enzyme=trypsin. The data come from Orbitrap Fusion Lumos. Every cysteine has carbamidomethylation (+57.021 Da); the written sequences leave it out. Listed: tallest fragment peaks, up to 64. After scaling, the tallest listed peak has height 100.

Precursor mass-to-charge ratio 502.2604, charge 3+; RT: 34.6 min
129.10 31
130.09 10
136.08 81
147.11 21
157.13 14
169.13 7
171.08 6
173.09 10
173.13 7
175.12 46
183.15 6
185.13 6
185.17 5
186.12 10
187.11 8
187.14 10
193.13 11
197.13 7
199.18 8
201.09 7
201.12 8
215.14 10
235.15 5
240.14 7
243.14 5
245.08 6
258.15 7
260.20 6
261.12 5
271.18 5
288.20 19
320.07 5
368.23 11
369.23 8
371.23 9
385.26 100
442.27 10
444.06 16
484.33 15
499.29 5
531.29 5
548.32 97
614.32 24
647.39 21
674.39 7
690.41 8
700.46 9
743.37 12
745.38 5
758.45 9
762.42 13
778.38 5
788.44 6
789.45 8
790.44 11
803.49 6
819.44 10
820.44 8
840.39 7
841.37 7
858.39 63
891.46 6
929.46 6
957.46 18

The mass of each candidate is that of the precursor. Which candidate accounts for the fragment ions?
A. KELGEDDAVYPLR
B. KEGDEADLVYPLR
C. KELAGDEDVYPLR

C, that is, KELAGDEDVYPLR. How many b and y ions match? 10 for A, 9 for B and 16 for C.

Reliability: high, 99%
Assignments:
* 175.12 = y1 +R
* 288.20 = y2 +L
* 385.26 = y3 +P
* 193.13 = y3^2
* 548.32 = y4 +Y
* 647.39 = y5 +V
* 762.42 = y6 +D
* 891.46 = y7 +E
* 258.15 = b2 +KE
* 371.23 = b3 +L
* 442.27 = b4 +A
* 499.29 = b5 +G
* 614.32 = b6 +D
* 743.37 = b7 +E
* 858.39 = b8 +D
* 957.46 = b9 +V
* 271.18 = y2-NH3
* 368.23 = y3-NH3
* 531.29 = y4-NH3
* 240.14 = b2-H2O
* 840.39 = b8-H2O
* 841.37 = b8-NH3
* 929.46 = a9
* 157.13 = int. LA-CO
* 185.13 = int. LA
* 215.14 = int. EL-CO
* 243.14 = int. EL
* 245.08 = int. DE
* 261.12 = int. YP
* 136.08 = immonium Y